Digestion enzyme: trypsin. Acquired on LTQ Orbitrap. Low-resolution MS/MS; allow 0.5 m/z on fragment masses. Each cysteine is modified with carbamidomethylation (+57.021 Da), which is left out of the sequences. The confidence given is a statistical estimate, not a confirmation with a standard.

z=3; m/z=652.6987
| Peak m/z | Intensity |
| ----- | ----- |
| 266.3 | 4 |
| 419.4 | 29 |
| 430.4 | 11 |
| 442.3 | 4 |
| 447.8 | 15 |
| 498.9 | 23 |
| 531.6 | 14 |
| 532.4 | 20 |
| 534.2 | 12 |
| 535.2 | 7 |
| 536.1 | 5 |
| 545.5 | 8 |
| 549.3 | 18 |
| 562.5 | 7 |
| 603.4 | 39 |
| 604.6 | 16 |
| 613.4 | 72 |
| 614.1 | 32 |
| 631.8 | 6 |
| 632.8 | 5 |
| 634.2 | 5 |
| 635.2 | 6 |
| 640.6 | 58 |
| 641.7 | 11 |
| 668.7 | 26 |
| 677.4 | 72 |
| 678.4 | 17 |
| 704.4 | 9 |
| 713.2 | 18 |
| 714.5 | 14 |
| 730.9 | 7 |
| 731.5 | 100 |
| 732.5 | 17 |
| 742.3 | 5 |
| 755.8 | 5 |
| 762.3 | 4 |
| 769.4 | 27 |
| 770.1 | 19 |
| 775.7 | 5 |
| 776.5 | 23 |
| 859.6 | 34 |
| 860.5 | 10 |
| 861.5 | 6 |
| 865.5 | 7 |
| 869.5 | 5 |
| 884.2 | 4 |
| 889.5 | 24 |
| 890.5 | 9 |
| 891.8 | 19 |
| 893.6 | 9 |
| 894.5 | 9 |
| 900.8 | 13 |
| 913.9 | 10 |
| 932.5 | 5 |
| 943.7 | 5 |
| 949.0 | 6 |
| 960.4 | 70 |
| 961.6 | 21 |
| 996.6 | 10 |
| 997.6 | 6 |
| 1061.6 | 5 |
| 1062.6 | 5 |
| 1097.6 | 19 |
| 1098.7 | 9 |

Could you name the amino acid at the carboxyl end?
It is arginine (R).

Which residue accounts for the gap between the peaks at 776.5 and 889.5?
The distance between the peaks is 113.0, which fits the residue mass of leucine or isoleucine (L/I), 113.1.

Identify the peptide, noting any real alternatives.
1. RYLEDVIAHKQAIPFR [very strong]

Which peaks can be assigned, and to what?
419.4 y3 +PFR; 532.4 y4 +I; 603.4 y5 +A; 731.5 y6 +Q; 859.6 y7 +K; 430.4 y7++; 996.6 y8 +H; 498.9 y8++; 640.6 y11++ +VIA; 900.8 y15++; 562.5 b4; 776.5 b6 +DV; 889.5 b7 +I; 1097.6 b9 +AH; 549.3 b9++; 613.4 b10++ +K; 713.2 b12++ +QA; 769.4 b13++ +I; 714.5 y6-NH3; 668.7 b11-H2O++; 677.4 b5 or b11++; 891.8 b15++ or y15-H2O++; 604.6 y5 isotope; 732.5 y6 isotope; 860.5 y7 isotope; 890.5 b7 isotope; 997.6 y8 isotope; 1098.7 b9 isotope

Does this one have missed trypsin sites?
2, on the C-terminal side of R1 and K10.

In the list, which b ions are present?
b4, b6, b7, b9, b10, b12 and b13.